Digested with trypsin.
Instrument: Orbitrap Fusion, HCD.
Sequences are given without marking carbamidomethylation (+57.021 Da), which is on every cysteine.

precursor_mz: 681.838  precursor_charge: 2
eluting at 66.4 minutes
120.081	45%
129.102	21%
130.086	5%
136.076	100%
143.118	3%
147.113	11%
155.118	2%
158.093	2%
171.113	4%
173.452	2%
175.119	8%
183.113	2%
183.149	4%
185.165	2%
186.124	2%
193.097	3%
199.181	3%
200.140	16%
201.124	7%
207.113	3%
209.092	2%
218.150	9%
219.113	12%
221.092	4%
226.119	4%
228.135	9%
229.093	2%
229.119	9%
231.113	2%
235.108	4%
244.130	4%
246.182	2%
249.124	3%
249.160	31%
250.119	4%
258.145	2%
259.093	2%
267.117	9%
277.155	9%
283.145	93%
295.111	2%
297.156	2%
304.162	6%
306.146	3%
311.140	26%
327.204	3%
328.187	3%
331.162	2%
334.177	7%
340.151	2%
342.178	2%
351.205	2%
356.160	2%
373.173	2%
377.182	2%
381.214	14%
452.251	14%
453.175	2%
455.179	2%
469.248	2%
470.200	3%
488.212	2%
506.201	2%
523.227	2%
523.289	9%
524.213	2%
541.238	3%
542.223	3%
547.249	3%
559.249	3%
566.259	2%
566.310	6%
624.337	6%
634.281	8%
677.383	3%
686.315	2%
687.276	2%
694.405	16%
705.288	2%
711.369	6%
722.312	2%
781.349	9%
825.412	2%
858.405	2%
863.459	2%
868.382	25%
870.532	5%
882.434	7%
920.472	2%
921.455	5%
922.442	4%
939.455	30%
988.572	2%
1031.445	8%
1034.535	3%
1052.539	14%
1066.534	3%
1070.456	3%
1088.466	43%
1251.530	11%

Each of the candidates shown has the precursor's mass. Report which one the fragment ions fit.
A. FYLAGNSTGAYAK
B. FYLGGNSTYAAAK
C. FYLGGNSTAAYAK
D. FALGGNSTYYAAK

C.

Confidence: confident, 99%
Explained peaks: 147.11 y1; 218.15 y2; 381.21 y3; 452.25 y4; 523.29 y5; 624.34 y6; 711.37 y7; 825.41 y8; 882.43 y9; 939.46 y10; 1052.54 y11; 311.14 b2; 129.10 y1-H2O; 130.09 y1-NH3; 200.14 y2-H2O; 201.12 y2-NH3; 304.16 y6-NH3(2+); 1034.54 y11-H2O; 722.31 b7-NH3; 283.15 a2; 143.12 int(LG-CO); 171.11 int(LG); 207.11 int(AY-CO); 226.12 int(TAA-H2O); 228.14 int(LGG); 229.09 int(GGN); 235.11 int(AY); 244.13 int(TAA); 306.15 int(AAY); 331.16 int(STAA); 342.18 int(LGGN); 377.18 int(AAYA); 120.08 immonium F; 136.08 immonium Y
Apparently also in the isolation window: IYGYSFSNEER/2 at m/z 682.81, with 175.12 y1; 277.16 b2; 334.18 b3; 547.25 y4; 634.28 y5; 781.35 y6; 868.38 y7; 1031.45 y8; 1088.47 y9; 1251.53 y10